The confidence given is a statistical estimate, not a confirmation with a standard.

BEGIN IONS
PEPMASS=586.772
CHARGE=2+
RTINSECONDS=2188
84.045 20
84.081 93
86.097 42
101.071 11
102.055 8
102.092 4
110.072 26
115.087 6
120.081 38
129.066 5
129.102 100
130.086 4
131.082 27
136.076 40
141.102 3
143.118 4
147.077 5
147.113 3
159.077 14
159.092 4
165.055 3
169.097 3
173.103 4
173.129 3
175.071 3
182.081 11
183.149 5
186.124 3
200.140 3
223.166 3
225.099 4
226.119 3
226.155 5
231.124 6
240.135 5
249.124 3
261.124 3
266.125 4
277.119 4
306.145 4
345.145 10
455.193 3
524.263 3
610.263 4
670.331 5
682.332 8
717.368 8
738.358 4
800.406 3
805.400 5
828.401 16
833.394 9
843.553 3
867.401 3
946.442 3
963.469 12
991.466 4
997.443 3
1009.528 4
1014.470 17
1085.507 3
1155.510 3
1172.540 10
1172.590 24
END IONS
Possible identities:
1. SAFEKHQYY - 0.99
Modified residues: none; Formula: C55H73N13O16; Intensity explained: 56%; Bond coverage: 7 of 8
Peaks accounted for:
84.05: imm(E-H2O)
84.08: imm(K-NH3)
101.07: imm(Q)
102.06: imm(E)
110.07: imm(H)
120.08: imm(F)
131.08: a2
136.08: imm(Y)
159.08: b2
182.08: y1
306.15: b3
345.15: y2
455.19: y3-H2O
610.26: y4
682.33: b6-H2O
738.36: y5
800.41: a7
828.40: b7
867.40: y6
963.47: a8
991.47: b8
997.44: y7-NH3
1014.47: y7
1085.51: y8
1172.54: precursor

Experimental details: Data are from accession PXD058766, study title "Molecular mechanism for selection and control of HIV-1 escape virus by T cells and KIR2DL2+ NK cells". Species listed for the study: Homo sapiens and Human immunodeficiency virus 1. Recorded for this sample: strain: CD4.221-C*12:02; material: B lymphoblastoid cells; treatment: HIV-1 NL4-3 PolV472A infection; genotype: virus Pol V472A mutant; time: 3 days post infection; extract: HLA class I peptides (W6/32 immunoprecipitation); fraction: even fraction pool. Note that the peptides were measured with no protease digestion. Instrument for these spectra: Q Exactive HF.